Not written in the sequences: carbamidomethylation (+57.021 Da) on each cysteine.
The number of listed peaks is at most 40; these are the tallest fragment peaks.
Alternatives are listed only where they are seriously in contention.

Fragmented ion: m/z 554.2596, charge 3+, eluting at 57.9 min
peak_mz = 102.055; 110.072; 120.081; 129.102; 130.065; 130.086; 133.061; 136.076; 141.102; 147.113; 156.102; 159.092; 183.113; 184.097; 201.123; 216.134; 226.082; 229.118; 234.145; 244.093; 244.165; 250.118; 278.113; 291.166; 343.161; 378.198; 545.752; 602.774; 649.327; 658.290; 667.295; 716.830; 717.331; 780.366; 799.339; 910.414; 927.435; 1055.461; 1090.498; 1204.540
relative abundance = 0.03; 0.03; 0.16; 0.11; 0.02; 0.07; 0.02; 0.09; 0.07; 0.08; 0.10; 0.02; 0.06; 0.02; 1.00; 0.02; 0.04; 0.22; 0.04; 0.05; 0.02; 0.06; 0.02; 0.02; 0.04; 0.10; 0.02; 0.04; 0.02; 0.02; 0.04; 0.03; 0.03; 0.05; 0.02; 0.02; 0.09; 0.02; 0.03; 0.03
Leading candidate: DIVENYFMRDSGSK
Match probability: 99%
PTMs: none
Calculated monoisotopic mass: 1659.7563 Da
Matched intensity: 87%
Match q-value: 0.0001
From protein: Transcription intermediary factor 1-beta (Trim28, Q62318)
Protein positions: 129-142
Species: Mus musculus
Peak annotations:
  102.055 immonium E
  120.081 immonium F
  129.102 y1-H2O
  130.086 y1-NH3
  136.076 immonium Y
  147.113 y1
  201.123 a2
  216.134 y2-H2O
  226.082 internal EN-H2O
  229.118 b2
  234.145 y2
  244.093 internal EN
  250.118 internal NY-CO
  278.113 internal NY
  291.166 y3
  343.161 internal VEN
  378.198 y4
  545.752 y9++
  602.774 y10++
  649.327 y6
  658.290 y11-H2O++
  667.295 y11++
  716.830 y12++
  717.331 y12++ isotope
  780.366 y7
  910.414 y8-NH3
  927.435 y8
  1090.498 y9
  1204.540 y10

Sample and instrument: organism=Mus musculus. Proteins were cut into peptides with trypsin. Fragmented by HCD.